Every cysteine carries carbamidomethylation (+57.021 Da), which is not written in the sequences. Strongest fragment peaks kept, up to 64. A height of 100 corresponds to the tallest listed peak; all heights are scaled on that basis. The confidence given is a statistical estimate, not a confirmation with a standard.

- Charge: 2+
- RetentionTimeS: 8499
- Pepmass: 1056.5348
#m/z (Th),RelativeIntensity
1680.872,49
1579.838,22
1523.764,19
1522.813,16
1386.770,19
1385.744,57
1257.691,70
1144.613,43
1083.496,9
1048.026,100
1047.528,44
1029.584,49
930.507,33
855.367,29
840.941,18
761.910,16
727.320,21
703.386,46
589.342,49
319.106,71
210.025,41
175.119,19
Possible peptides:
* CSAITGHQLDVQVNPAFVR	very likely
* CSAITGHQIDVQVNPAFVR	long shot
Leucine and isoleucine cannot be told apart here.
Modifications: only the fixed ones; Calculated monoisotopic mass: 2111.0582 Da; Precursor mass error: -1.5 ppm; Bond coverage: 12 of 18; Species: Pseudomonas putida; Precursor neutral mass: 2111.055 Da
Peak labels (best match): 175.119 y1+ +R; 589.342 y5+; 703.386 y6+ +N; 930.507 y8+ +QV; 1029.584 y9+ +V; 1144.613 y10+ +D; 1257.691 y11+ +L; 1385.744 y12+ +Q; 1522.813 y13+ +H; 761.910 y13++; 1579.838 y14+ +G; 1680.872 y15+ +T; 840.941 y15++; 319.106 b3+ +CSA; 727.320 b7+; 855.367 b8+ +Q; 1083.496 b10+ +LD; 1047.528 precursor-H2O++; 1048.026 precursor-NH3++

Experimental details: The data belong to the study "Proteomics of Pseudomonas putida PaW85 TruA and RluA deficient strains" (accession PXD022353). The sample comes from Pseudomonas putida KT2440. Proteolytic enzyme: trypsin. Instrument = LTQ Orbitrap XL.